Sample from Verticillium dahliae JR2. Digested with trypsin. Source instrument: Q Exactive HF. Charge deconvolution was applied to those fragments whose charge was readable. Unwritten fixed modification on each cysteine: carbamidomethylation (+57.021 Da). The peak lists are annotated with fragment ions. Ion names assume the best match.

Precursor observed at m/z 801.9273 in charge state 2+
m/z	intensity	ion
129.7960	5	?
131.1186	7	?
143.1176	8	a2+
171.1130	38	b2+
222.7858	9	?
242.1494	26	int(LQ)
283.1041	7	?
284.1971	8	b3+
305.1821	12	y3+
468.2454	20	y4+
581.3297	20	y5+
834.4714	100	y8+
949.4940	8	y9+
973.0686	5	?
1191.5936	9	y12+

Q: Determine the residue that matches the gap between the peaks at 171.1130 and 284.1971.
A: Taking the difference yields 113.0841, in agreement with leucine or isoleucine (L/I), residue mass 113.0841.

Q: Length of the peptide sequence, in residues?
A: 16 residues in total.

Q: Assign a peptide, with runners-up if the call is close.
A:
* VALQGNADPGVLYGTK | 99%

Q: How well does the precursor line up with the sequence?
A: The calculated m/z is 801.9279, so the error is -0.8 ppm.